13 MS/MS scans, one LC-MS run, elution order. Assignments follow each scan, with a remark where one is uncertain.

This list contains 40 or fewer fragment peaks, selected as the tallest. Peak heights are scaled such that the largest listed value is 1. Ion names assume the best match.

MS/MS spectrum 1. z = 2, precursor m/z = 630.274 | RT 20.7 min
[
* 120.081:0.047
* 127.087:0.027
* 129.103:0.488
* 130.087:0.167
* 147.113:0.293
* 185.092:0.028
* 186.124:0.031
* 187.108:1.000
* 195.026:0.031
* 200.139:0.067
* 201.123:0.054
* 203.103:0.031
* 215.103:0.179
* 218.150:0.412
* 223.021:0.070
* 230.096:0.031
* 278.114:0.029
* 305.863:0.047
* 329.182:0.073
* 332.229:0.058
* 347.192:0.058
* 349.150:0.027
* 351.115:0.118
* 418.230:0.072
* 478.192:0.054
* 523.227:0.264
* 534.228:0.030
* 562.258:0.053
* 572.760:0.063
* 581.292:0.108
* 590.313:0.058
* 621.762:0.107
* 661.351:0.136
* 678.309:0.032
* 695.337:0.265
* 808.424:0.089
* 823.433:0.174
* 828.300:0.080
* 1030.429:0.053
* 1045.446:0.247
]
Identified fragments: 129.103: y1-H2O, 130.087: y1-NH3, 147.113: y1, 187.108: a2, 200.139: y2-H2O, 201.123: y2-NH3, 215.103: b2, 218.150: y2, 278.114: int. NY, 329.182: y3-H2O, 347.192: y3, 349.150: int. NYA, 351.115: int. C[+119.0041]K, 418.230: y4, 478.192: int. NYAE, 523.227: y8++, 572.760: y9++, 581.292: y5, 621.762: parent-NH3++, 678.309: y6-NH3, 695.337: y6, 823.433: y7, 1045.446: y8
ID: DVC[+119.0041]KNYAEAK
Probability: 40%
Runners-up: other (confidence 60%)
Neutral mass: 1258.533 Da

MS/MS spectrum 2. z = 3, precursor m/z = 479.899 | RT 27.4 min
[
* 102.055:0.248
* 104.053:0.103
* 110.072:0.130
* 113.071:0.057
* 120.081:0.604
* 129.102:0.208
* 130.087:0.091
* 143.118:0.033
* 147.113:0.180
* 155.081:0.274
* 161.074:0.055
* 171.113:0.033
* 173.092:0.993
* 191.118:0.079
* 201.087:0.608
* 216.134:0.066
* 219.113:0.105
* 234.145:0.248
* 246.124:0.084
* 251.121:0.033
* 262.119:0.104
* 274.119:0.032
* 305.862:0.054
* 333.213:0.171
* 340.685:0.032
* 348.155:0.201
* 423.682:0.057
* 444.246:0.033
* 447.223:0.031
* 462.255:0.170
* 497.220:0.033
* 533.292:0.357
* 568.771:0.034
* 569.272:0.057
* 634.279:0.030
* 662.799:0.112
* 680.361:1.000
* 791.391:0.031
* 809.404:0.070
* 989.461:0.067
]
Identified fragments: 104.053: M immonium, 110.072: H immonium, 120.081: F immonium, 129.102: y1-H2O, 130.087: y1-NH3, 143.118: a2, 147.113: y1, 171.113: b2, 497.220: y3, 568.771: y8++, 634.279: y4, 662.799: y10++, 989.461: y7
ID: LGMFNIQHC[+119.0041]KK
Probability: 40%
Runners-up: other (confidence 60%)
Neutral mass: 1436.675 Da

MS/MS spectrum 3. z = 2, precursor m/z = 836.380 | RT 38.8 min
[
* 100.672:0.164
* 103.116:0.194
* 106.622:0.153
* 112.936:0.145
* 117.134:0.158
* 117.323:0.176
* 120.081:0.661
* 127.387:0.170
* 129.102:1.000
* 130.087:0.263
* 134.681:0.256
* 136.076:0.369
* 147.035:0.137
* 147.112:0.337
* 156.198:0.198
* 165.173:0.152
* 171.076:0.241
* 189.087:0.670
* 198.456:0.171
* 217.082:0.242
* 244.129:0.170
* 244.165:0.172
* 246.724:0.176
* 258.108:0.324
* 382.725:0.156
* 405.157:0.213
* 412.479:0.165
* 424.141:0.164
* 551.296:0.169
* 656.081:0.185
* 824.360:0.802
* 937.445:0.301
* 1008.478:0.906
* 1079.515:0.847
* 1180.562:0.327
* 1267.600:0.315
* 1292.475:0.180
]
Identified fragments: 129.102: y1-H2O, 130.087: y1-NH3, 147.112: y1, 171.076: b2-H2O, 189.087: b2, 217.082: int. SE, 244.129: int. TAA, 258.108: b3-H2O, 405.157: b4, 824.360: y5, 937.445: y6, 1008.478: y7, 1079.515: y8, 1180.562: y9, 1267.600: y10
ID: STSESTAALGC[+305.0682]LVK
Probability: 35%
Runners-up: other (confidence 65%)
Neutral mass: 1670.745 Da

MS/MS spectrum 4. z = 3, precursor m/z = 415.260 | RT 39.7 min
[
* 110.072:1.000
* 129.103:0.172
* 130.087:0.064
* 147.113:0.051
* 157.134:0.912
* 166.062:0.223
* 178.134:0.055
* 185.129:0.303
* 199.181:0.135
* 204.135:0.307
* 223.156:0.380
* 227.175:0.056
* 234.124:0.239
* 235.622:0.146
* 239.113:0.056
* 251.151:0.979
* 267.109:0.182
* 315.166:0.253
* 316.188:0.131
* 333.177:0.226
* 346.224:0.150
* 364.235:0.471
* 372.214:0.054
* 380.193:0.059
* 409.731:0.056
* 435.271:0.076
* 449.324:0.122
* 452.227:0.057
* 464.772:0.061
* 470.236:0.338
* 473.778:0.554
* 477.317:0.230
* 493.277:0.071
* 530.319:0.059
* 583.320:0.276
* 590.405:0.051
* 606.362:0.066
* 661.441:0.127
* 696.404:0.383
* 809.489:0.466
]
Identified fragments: 110.072: H immonium, 129.103: y1-H2O, 130.087: y1-NH3, 147.113: y1, 157.134: a2, 185.129: b2, 199.181: int. LL-CO, 204.135: y2, 223.156: int. LH-CO, 227.175: int. LL, 235.622: y4++, 239.113: int. HE-CO, 251.151: int. LH, 267.109: int. HE, 315.166: y3-H2O, 316.188: y8+++, 333.177: y3, 364.235: int. LLH, 380.193: int. LHE, 435.271: b4, 452.227: y4-H2O, 464.772: y8-H2O++, 470.236: y4, 473.778: y8++, 477.317: int. LLHL, 493.277: int. LLHE, 530.319: y9++, 583.320: y5, 661.441: b6, 696.404: y6, 809.489: y7
ID: ALLHLLLHEGK
Probability: 99%
Runners-up: -
Mods: none
Elemental formula: C58H98N16O14
Theoretical neutral mass: 1242.7448 Da
Share of listed intensity explained: 89%
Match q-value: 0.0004
Neutral mass: 1242.758 Da
Peptide ends: one end was not made by the enzyme
Stretches of unproven order: A1-L2

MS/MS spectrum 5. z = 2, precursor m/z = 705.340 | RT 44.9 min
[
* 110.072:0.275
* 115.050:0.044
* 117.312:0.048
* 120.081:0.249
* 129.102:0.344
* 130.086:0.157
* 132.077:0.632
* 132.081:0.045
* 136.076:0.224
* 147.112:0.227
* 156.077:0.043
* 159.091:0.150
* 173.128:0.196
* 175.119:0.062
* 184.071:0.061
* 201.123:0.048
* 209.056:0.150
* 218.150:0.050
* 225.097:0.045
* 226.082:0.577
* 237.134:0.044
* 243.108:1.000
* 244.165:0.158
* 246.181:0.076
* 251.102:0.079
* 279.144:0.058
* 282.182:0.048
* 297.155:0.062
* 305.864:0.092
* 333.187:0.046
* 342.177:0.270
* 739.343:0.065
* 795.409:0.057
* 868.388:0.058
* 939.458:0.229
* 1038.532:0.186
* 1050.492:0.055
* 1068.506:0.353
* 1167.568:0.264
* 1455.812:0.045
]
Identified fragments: 129.102: y1-H2O, 130.086: y1-NH3, 147.112: y1, 173.128: int. SL-CO, 201.123: int. SL, 225.097: b2-H2O, 226.082: b2-NH3, 243.108: b2, 246.181: y2, 342.177: b3, 868.388: y5, 1050.492: y7-H2O, 1068.506: y7, 1167.568: y8
ID: NQVSLTC[+305.0682]LVK
Probability: 40%
Runners-up: other (confidence 60%)
Neutral mass: 1408.665 Da

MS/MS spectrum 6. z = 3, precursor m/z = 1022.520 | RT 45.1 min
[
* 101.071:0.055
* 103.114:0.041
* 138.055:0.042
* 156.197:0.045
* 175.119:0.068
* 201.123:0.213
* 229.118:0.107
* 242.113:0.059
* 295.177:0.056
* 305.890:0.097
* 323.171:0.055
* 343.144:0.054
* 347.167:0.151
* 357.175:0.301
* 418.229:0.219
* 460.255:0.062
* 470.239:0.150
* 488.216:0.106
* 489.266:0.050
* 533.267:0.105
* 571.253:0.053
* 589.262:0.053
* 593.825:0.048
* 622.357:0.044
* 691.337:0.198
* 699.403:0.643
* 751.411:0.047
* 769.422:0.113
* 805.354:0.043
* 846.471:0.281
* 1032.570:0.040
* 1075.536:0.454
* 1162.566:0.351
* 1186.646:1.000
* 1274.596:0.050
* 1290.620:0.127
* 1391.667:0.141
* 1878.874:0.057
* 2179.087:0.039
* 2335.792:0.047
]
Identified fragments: 101.071: Q immonium, 175.119: y1, 347.167: y3, 357.175: int. DIQ, 488.216: int. DIQM, 533.267: y5, 691.337: y7, 1075.536: y11, 1162.566: y12, 1290.620: y13, 1391.667: y14, 1878.874: y18
ID: LLLLCFPGARCDIQMTQSPSSLSASVGDR
Probability: 90%
Runners-up: -
Neutral mass: 3064.538 Da

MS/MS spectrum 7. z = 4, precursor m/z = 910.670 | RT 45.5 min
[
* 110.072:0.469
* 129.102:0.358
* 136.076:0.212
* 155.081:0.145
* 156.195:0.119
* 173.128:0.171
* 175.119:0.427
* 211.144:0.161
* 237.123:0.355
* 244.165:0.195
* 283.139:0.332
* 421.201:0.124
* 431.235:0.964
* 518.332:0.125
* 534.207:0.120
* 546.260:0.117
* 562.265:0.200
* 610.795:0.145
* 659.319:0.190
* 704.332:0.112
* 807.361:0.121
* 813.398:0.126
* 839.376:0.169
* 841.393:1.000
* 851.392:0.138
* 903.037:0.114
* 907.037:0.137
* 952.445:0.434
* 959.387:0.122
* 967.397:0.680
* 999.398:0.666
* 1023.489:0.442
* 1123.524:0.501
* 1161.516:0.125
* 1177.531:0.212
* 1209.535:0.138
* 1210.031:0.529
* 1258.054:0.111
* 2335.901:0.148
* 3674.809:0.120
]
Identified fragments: 110.072: H immonium, 155.081: int. GP, 175.119: y1, 211.144: int. PL, 283.139: int. PQG, 421.201: b8++, 431.235: y4, 518.332: int. PPPLL, 534.207: b5, 546.260: y5, 562.265: b11++, 610.795: b12++, 659.319: b13++, 704.332: y7, 807.361: y23+++, 813.398: a8, 841.393: b8, 851.392: y8, 952.445: y9, 1023.489: y10, 1123.524: b11
ID: DHSHGPPLPQGPPPLLPM[+15.9949]SCSSCQHATFGTN[+0.9840]GAQR
Probability: 75%
Runners-up: DHSHGPPLPQGPPP[+15.9949]LLPMSCSSCQHATFGTN[+0.9840]GAQR (confidence 5%); other (confidence 20%)
Same sequence; the site is what is uncertain.
Neutral mass: 3638.651 Da

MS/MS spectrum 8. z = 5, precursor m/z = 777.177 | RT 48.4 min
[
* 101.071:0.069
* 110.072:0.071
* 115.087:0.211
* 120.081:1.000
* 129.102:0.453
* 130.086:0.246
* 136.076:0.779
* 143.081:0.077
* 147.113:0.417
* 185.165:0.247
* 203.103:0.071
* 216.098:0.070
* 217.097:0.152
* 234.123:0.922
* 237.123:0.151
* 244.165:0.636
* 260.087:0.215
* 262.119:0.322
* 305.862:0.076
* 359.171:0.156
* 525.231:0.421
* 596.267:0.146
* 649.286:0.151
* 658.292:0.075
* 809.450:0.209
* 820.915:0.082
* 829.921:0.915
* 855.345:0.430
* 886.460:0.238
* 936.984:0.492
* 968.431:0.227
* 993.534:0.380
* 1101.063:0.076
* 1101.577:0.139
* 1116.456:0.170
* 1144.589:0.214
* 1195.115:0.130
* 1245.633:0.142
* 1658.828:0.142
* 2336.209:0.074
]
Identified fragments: 101.071: Q immonium, 110.072: H immonium, 120.081: F immonium, 129.102: y1-H2O, 130.086: y1-NH3, 136.076: Y immonium, 147.113: y1, 203.103: int. TT, 216.098: int. SQ, 234.123: a2, 260.087: int. SGD, 262.119: b2, 359.171: b3, 525.231: int. PPSQD, 596.267: int. PPSQDA, 820.915: y16-H2O++, 829.921: y16++, 886.460: y17++, 936.984: y18++, 993.534: y19++, 1101.063: y21++, 1116.456: b11, 1144.589: y22++, 1195.115: y23++, 1245.633: y12, 1658.828: y16
ID: NFPPSQDASGDLYTTSSQLTLP[+15.9949]ATQCLAGKSVTCHVK
Probability: 20%
Runners-up: NFPPSQDASGDLYTTSSQLTLPATQCLAGKSVTCH[+15.9949]VK (confidence 10%); other (confidence 70%)
Same sequence; the site is what is uncertain.
Neutral mass: 3880.849 Da

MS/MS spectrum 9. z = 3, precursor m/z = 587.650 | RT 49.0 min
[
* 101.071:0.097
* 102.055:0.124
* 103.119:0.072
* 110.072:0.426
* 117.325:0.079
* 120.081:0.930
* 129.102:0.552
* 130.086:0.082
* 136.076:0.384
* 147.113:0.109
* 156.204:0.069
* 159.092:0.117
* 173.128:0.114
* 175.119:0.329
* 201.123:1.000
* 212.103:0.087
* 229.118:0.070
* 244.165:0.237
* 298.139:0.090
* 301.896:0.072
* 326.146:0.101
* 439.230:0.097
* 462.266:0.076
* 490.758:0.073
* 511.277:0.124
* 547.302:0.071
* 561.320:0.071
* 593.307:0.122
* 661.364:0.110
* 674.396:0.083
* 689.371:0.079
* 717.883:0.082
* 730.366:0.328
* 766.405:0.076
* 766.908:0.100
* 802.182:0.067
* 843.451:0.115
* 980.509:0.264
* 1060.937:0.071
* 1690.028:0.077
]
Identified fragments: 101.071: Q immonium, 102.055: E immonium, 110.072: H immonium, 129.102: y1-H2O, 130.086: y1-NH3, 136.076: Y immonium, 147.113: y1, 173.128: a2, 201.123: b2, 490.758: y8++, 547.302: y9++, 980.509: y8
ID: TVSLEHLQREYASVK as its M+1 isotope
Probability: 85%
Runners-up: other (confidence 15%)
Mods: none
Elemental formula: C77H126N22O25
Theoretical neutral mass: 1758.9264 Da
Share of listed intensity explained: 46%
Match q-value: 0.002
Protein: CDK5 regulatory subunit-associated protein 2 (CDK5RAP2, Q96SN8)
Neutral mass: 1759.928 Da (M+1 peak)
Stretches of unproven order: T1-V2, S3-H6, Q8-V14

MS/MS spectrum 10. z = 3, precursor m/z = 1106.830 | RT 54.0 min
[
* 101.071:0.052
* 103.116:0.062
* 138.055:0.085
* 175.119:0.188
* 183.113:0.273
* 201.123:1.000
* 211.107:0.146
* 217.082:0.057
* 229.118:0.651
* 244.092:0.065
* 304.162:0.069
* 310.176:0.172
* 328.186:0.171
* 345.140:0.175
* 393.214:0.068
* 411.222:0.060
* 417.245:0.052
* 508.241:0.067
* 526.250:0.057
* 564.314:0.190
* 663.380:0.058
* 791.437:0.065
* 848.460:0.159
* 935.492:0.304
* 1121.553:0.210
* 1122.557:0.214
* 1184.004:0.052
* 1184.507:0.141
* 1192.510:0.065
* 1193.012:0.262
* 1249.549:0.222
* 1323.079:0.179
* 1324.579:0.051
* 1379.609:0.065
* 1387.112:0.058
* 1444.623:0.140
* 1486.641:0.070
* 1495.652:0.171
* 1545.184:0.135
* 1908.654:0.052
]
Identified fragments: 101.071: Q immonium, 175.119: y1, 201.123: a2, 211.107: b2-H2O, 217.082: int. TD, 229.118: b2, 244.092: int. DQ, 304.162: y2, 310.176: b3-H2O, 328.186: b3, 345.140: int. TDQ, 411.222: b4-H2O, 417.245: y3, 526.250: b5-H2O, 564.314: y4, 663.380: y5, 791.437: y7, 848.460: y8, 935.492: y9, 1121.553: y11, 1122.557: y11 M+1, 1184.507: y23-H2O++, 1486.641: y28-H2O++, 1495.652: y28++, 1545.184: y29++
ID: EVVTDQFLCSGTQEDESPCKGESGGAVFLER as its M+1 isotope
Probability: 85%
Runners-up: other (confidence 15%)
Protein: Complement C2 (C2, P06681)
Neutral mass: 3317.468 Da (M+1 peak)

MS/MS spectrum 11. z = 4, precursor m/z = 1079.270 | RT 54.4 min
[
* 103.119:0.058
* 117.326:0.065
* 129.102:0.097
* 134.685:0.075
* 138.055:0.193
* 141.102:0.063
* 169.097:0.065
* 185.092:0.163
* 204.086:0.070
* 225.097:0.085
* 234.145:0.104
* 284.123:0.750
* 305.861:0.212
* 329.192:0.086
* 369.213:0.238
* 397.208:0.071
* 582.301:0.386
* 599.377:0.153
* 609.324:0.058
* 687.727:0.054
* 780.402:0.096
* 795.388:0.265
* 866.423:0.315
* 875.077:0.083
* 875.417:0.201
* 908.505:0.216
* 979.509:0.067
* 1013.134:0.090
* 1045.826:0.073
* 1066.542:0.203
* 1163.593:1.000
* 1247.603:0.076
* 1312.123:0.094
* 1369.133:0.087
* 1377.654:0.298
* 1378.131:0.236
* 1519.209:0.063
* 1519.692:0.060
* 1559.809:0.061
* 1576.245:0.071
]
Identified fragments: 129.102: y1-H2O, 141.102: int. PA-CO, 169.097: int. PA, 185.092: int. PS, 225.097: int. SH, 234.145: y2, 284.123: int. PAD, 369.213: int. PSLA, 397.208: int. PADL, 582.301: y11++, 609.324: y5, 780.402: y15++, 795.388: y7, 866.423: y8, 875.417: b23+++, 979.509: y9, 1066.542: y10, 1163.593: y11, 1369.133: b24-H2O++, 1378.131: b24++, 1519.692: b27++, 1559.809: y15, 1576.245: b28++
ID: LKECCEKPLLEKSHCIAEVEN[-17.0265]DEMPADLPSLAADFVESK
Probability: 25%
Runners-up: other (confidence 75%)
Neutral mass: 4313.051 Da

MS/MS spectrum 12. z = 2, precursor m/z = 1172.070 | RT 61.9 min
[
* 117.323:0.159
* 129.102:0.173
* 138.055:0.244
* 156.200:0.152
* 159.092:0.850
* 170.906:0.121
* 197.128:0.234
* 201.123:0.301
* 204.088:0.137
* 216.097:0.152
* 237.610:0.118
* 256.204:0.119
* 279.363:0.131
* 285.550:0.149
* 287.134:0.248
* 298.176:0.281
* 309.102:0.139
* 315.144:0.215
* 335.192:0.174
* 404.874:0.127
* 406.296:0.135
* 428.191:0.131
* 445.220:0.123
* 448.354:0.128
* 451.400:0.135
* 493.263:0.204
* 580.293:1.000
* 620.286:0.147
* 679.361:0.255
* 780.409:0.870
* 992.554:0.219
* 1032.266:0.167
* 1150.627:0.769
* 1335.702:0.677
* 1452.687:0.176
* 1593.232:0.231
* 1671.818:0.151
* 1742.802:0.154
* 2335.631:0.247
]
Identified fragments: 129.102: y1-H2O, 159.092: W immonium, 201.123: int. VT, 287.134: int. QGT, 335.192: y3, 493.263: y5, 580.293: y6, 679.361: y7, 780.409: y8, 992.554: y10, 1150.627: y12, 1335.702: y14
ID: TAM[Oxidation]FFAHWGQGTLVTVSSASTK
Probability: 85%
Runners-up: other (confidence 15%)
Mods: oxidation on M3
Elemental formula: C105H159N27O32S
Theoretical neutral mass: 2342.1365 Da
Share of listed intensity explained: 57%
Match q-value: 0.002
Protein: Immunoglobulin gamma-1 heavy chain (P0DOX5)
Neutral mass: 2342.125 Da
Peptide ends: one end was not made by the enzyme
Stretches of unproven order: T1-W8, G9-Q10, G11-T12, L13-V14, S18-A19, S20-K22

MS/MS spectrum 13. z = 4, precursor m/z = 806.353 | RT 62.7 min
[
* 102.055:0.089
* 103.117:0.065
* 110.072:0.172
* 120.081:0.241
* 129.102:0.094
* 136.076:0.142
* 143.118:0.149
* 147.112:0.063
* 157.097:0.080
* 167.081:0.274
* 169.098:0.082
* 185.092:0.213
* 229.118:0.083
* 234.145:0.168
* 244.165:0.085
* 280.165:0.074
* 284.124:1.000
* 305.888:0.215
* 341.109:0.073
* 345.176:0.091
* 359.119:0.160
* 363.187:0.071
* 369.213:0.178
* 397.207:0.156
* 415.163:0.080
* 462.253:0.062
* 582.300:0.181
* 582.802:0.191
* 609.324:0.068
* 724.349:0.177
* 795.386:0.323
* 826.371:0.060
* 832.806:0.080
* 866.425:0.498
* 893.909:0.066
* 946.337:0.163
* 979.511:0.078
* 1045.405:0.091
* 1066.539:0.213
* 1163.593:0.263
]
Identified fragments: 102.055: E immonium, 110.072: H immonium, 120.081: F immonium, 129.102: y1-H2O, 147.112: y1, 157.097: int. PS-CO, 167.081: int. PS-H2O, 169.098: int. PA, 185.092: int. PS, 229.118: int. EV, 234.145: y2, 284.124: int. PAD, 341.109: int. END-H2O, 345.176: y3-H2O, 359.119: int. END, 363.187: y3, 369.213: int. PSLA, 397.207: int. PADL, 415.163: int. MPAD, 462.253: y4, 582.300: y11++, 582.802: y11++ M+1, 609.324: y5, 724.349: y6, 795.386: y7, 866.425: y8, 946.337: b6, 979.511: y9, 1045.405: b7, 1066.539: y10, 1163.593: y11
ID: SHC[+305.0682]IAEVENDEMPADLPSLAADFVESK
Probability: 35%
Runners-up: other (confidence 65%)
Neutral mass: 3221.383 Da

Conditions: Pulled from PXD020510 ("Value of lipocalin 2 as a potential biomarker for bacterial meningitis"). Origin (species): Homo sapiens. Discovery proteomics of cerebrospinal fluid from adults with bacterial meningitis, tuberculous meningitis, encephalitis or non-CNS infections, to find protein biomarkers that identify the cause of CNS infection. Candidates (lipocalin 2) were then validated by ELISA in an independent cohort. Protease for the digest: trypsin. Which instrument? Q Exactive HF.